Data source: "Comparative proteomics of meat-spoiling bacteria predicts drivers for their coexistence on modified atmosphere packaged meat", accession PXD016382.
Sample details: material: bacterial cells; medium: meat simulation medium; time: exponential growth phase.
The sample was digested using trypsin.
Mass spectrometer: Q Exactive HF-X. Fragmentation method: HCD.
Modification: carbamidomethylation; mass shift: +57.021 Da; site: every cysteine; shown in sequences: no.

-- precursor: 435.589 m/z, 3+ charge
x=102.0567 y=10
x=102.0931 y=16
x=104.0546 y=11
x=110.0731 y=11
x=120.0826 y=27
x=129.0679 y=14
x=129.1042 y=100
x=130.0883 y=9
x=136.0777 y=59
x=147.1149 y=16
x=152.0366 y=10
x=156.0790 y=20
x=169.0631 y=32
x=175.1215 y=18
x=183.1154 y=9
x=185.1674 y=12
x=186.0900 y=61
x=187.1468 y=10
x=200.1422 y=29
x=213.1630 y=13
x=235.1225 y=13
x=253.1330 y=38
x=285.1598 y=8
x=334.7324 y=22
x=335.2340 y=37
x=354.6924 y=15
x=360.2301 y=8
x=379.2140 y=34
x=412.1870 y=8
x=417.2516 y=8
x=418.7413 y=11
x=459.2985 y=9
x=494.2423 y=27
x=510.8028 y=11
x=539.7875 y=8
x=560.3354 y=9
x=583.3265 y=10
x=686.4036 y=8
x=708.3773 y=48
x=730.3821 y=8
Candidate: GQVIAKPGSITPH (weak, 50%); else GQVLAKPGSITPH (weak, 50%)
These differ only by I and L, which have the same mass.
Precursor neutral mass: 1303.745 Da
Interpreted peaks under the best match:
- 156.0790: y_1
- 253.1330: y_2
- 708.3773: y_7
- 354.6924: y_7^2+
- 418.7413: y_8^2+
- 510.8028: y_10^2+
- 560.3354: y_11^2+
- 186.0900: b_2
- 285.1598: b_3
- 235.1225: y_2-H2O
- 169.0631: b_2-NH3
- 110.0731: imm. H